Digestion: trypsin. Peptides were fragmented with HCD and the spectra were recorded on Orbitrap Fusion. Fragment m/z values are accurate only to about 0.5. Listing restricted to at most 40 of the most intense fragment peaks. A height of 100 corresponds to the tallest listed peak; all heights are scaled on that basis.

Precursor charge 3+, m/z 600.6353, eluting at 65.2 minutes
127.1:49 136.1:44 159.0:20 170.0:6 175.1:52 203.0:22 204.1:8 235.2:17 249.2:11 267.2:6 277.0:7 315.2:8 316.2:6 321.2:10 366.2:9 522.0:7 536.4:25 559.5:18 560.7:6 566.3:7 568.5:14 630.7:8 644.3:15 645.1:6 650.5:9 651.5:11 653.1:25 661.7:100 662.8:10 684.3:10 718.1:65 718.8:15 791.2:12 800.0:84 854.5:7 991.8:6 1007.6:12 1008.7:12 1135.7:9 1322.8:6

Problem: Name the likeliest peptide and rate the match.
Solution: AMYLWQNNKDTLFR (99%)

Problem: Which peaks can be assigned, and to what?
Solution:
y10++ 661.7
y11++ 718.1
y1 or a2 175.1
Imm-Y 136.1
y4 536.4
b2 203.0
Imm-W 159.0
y9-H2O++ 559.5
y9++ 568.5
y8 1007.6
y5 651.5
b3 366.2
y9 1135.7
b9-H2O++ 566.3

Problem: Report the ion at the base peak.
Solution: m/z 661.7 is labelled y10++, which refers to the last 10 residues (WQNNKDTLFR), charge 2+.

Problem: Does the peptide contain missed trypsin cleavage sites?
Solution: Missed cleavage count: 1; located after K9.